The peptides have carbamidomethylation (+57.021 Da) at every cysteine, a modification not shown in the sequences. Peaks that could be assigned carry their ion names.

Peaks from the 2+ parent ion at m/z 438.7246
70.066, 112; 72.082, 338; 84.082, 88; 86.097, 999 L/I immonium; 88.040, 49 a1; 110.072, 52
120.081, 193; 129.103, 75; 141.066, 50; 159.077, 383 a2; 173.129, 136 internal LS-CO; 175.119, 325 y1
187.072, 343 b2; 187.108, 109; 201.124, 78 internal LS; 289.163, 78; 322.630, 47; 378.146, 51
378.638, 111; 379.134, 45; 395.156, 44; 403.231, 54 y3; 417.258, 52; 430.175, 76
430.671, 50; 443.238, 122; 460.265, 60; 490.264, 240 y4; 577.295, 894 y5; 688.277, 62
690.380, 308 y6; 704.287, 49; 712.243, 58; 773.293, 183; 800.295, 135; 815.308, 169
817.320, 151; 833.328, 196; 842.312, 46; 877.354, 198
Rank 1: DALSSLDR
Confidence: 98%
Theoretical neutral mass: 875.4349 Da
Precursor error: -0.2 ppm
Bond coverage: 5 of 7
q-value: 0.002
Species: Enterobacter cloacae
Precursor neutral mass: 875.435 Da

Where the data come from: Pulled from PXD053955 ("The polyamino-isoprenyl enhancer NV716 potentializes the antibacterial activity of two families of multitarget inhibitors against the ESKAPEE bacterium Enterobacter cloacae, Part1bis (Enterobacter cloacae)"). Sample origin: Enterobacter cloacae. Sample details: strain: ATCC 23355; material: cell lysate; extract: streptavidin enrichment of click-labelled proteins. Enzymatic digestion was performed using trypsin. Source instrument: Q Exactive Plus. Fragment peaks have been charge-reduced to 1+ wherever their charge could be determined.